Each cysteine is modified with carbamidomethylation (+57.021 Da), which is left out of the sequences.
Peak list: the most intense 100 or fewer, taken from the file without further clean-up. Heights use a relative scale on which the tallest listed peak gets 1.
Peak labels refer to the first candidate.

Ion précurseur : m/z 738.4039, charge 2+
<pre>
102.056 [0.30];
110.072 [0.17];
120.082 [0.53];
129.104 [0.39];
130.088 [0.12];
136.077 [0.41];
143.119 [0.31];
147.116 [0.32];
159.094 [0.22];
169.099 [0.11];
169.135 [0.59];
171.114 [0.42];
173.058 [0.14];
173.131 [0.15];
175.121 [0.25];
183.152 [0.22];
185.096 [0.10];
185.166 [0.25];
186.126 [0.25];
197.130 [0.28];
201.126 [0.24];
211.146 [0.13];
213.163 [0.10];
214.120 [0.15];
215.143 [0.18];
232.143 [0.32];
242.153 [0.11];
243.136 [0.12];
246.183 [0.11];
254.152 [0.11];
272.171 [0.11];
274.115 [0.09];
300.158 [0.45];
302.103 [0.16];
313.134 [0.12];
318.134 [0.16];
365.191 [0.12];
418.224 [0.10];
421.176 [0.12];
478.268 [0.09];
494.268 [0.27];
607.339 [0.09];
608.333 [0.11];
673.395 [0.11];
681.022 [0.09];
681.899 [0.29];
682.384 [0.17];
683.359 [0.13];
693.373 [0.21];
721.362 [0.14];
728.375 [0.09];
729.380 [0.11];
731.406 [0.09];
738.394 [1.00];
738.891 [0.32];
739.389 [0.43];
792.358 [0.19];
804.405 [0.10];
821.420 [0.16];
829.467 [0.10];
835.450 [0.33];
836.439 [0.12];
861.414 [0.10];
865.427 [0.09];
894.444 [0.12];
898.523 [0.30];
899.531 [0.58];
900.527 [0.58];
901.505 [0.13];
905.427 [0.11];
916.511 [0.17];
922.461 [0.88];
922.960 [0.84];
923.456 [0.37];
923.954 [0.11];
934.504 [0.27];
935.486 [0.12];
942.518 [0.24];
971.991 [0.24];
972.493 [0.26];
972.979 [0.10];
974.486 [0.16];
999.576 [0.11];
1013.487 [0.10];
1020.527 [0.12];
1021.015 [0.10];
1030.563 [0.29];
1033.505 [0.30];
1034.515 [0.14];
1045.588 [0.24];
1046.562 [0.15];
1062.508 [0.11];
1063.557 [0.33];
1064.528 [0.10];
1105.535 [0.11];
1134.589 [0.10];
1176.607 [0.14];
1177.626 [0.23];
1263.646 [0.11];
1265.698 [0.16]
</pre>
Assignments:
- 147.116: y1
- 365.191: y3
- 478.268: y4
- 693.373: y6
- 821.420: y7
- 934.504: y8
- 1063.557: y9
- 1176.607: y10
- 171.114: b2
- 300.158: b3
- 129.104: y1-H2O
- 130.088: y1-NH3
- 804.405: y7-NH3
- 916.511: y8-H2O
- 143.119: a2
- 729.380: prec-H2O++
- 738.394: prec++
- 102.056: imm E
- 738.891: prec++ 13C
- 739.389: prec++ 13C2
Shortlist:
1. GLEIELQSQLSMK: 0.99
PTMs: none | Molecular formula: C63H110N16O22S | Monoisotopic mass: 1474.7701 Da | Explained intensity: 26% | Bond coverage: 9 of 12 | Neutral mass: 1474.793 Da | Cleavage: one end was not made by the enzyme | Residues whose order the peaks leave open: G1-L2, S8-Q9, S11-M12

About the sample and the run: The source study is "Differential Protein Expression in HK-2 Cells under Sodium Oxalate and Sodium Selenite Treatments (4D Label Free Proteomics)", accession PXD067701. Derived from Homo sapiens. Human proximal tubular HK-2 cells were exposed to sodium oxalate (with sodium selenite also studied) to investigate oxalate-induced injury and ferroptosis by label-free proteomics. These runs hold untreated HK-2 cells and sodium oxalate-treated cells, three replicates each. Experimental condition: strain: HK-2; material: cells. Protein digestion was performed with trypsin. Which instrument and fragmentation? Q Exactive and HCD.